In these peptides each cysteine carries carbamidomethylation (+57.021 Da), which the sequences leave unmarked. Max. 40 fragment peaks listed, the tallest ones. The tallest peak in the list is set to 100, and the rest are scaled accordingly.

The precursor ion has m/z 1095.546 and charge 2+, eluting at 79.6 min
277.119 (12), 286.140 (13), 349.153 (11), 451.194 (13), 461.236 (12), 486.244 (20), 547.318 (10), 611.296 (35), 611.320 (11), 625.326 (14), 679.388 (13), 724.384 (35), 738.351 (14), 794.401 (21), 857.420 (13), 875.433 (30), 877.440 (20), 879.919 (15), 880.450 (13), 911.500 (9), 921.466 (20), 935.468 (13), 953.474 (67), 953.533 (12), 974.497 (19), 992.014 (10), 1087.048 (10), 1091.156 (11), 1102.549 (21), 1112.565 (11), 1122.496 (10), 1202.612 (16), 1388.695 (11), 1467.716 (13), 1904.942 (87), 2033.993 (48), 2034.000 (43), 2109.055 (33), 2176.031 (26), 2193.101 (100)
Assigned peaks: {"611.32": "y5+", "875.43": "y7+", "974.50": "y8+", "1102.55": "y9+", "1904.94": "y16+", "2033.99": "y17+", "286.14": "b3+", "611.30": "b6+", "724.38": "b7+", "547.32": "y5-CH4SO+", "857.42": "y7-H2O+", "1087.05": "prec-NH3++"}
Candidates, best first: {"GVEPDLLSNYQVYTGM[Oxidation]IFK": "90%"}
PTMs: oxidation on M16 | Chemical formula: C100H152N22O31S | Share of listed intensity explained: 36% | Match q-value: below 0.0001 | Measured neutral mass: 2189.077 Da | Order not fixed by the main ion series: G1-V2, P4-L6, S8-Y10, Y13-T14, G15-K19

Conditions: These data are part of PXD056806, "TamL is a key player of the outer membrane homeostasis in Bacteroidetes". The specimen is from Flavobacterium johnsoniae. The sample: medium: CYE medium. The protease here was trypsin. What were the spectra measured on? timsTOF Pro.